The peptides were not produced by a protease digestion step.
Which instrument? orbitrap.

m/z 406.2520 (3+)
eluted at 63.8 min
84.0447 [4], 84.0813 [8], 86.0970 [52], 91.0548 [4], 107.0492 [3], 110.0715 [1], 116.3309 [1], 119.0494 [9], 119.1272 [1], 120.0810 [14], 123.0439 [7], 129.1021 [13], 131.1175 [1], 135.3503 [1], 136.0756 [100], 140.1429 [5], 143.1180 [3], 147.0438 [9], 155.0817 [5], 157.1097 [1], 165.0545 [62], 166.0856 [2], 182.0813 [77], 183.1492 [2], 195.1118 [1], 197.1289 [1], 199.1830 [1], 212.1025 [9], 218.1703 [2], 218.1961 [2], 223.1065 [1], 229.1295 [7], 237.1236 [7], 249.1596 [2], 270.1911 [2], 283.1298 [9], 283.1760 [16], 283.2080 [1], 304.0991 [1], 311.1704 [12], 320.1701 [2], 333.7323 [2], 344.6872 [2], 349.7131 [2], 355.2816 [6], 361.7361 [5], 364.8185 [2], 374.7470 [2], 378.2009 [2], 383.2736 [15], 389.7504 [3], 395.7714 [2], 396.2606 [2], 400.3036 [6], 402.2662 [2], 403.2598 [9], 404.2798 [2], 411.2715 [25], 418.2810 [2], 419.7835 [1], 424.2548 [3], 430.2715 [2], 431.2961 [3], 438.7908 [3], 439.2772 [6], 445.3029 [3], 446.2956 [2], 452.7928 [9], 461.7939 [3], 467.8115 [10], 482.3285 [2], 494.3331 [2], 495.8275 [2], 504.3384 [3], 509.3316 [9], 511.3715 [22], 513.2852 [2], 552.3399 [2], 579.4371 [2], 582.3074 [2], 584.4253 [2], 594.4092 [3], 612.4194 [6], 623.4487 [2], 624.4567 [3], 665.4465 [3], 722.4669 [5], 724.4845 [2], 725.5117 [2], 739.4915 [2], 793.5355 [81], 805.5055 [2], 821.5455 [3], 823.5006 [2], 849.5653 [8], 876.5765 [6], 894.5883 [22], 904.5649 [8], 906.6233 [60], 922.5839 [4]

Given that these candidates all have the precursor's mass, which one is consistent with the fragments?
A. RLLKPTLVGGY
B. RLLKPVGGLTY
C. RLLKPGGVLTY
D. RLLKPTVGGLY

RLLKPGGVLTY, option C. Matched fragment ions of the b and y series: 4 for A, 8 for B, 11 for C and 6 for D.

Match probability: 99%
Assigned peaks: imm Y 136.0756, a8 793.5355, y1 182.0813, imm L/I 86.0970, b8^2 411.2715, b4 511.3715, int. KPG 283.1760, b3 383.2736, int. PGGV 311.1704, b9^2 467.8115, y2 283.1298, b10-18^2 509.3316, int. PGG 212.1025, imm K-17 84.0813, a3 355.2816, b7 722.4669, b7^2 361.7361, b8 821.5455, int. PGGVL 424.2548, b6 665.4465, b8-18^2 402.2662, b2 270.1911, y3-18 378.2009, int. LKPG 396.2606